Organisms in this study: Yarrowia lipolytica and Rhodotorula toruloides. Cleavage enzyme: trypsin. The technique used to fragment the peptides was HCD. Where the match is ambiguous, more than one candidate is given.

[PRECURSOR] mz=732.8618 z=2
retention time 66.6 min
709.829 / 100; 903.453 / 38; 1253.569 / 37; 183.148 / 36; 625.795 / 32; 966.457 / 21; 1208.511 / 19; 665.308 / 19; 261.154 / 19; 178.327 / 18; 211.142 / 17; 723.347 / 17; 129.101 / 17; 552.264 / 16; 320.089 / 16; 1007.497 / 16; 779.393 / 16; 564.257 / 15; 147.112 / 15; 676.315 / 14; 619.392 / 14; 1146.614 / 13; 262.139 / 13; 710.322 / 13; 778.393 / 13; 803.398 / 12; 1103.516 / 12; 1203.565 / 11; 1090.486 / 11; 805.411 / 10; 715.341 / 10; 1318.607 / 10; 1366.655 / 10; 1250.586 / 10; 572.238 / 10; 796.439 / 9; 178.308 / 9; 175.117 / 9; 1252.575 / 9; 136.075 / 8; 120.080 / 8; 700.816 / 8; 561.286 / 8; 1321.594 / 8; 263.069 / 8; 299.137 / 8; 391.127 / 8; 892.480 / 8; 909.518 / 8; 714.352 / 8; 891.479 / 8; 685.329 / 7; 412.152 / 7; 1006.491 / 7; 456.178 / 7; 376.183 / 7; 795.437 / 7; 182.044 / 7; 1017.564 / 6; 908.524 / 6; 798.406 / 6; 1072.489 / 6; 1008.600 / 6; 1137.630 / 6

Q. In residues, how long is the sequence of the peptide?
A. Peptide length = 11 residues.

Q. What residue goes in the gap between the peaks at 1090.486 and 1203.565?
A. Here the gap is 113.079, a match for leucine or isoleucine (L/I) with its residue mass of 113.084.

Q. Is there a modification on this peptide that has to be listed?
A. Yes. Reportable: N-ethylmaleimide on C6.

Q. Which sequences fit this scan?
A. LTFHYC(nem)SLIDK (firm, 99%)

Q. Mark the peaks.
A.
120.08,immonium F
129.10,y1-H2O
136.08,immonium Y
147.11,y1
262.14,y2
552.26,y8 2+
625.80,y9 2+
676.32,y10 2+
803.40,y6
966.46,y7
1072.49,b8-H2O
1090.49,b8
1103.52,y8
1203.57,b9
1250.59,y9
1318.61,b10
Likely interfering peptide: DM(ox)GAPYADNVELVSFHSISK (3+), giving b2 263.07, b3 320.09, b4 391.13, y9 1017.56, y10 1146.61